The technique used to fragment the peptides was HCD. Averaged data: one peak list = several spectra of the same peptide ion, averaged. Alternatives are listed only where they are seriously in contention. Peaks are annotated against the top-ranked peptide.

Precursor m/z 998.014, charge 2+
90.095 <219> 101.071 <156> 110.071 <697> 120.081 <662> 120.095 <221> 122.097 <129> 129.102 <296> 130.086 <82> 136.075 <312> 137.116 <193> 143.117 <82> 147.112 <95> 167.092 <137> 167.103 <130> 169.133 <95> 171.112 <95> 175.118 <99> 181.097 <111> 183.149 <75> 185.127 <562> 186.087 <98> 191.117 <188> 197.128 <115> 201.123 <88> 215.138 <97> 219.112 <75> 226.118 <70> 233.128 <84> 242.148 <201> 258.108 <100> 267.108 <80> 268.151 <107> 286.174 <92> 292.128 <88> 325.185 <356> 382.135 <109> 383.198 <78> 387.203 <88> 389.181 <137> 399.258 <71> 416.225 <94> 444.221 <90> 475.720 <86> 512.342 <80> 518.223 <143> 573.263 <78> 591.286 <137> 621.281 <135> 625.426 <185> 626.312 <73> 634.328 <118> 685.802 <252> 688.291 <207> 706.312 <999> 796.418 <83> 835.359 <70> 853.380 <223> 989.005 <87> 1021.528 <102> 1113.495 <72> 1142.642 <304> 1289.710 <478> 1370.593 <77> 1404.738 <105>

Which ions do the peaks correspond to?
185.127 y1 +R[+10.0083] | 286.174 y2 +T | 399.258 y3 +L | 512.342 y4 +L | 625.426 y5 +I | 1142.642 y9 | 1289.710 y10 +F | 1404.738 y11 +D | 325.185 b3 +ASR[+10.0083] | 591.286 b5 +HE | 706.312 b6 +D | 853.380 b7 +F | 475.720 b8 2+ +P | 1113.495 b9 +Y | 621.281 b10 2+ +Q | 1370.593 b11 +E | 685.802 b11 2+ | 989.005 prec-H2O 2+ | 197.128 int LT-H2O | 215.138 int LT | 258.108 int QE | 267.108 int HE | 292.128 int YQ | 382.135 int HED | 389.181 int PYQ | 518.223 int PYQE | 101.071 imm(Q) | 110.071 imm(H) | 120.081 imm(F) | 136.075 imm(Y)

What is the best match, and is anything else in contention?
ASR[+10.0083]HEDFPYQEILLTR[+10.0083]
Chance of being right: 99%
Competing matches: none in contention

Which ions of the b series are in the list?
b3, b5, b6, b7, b8, b9, b10 and b11.

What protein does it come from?
Transcriptional repressor MprA (mprA, P0ACR9), residues 16 to 31.

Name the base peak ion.
m/z 706.312 is b6: the first 6 residues (ASRHED), charge 1+.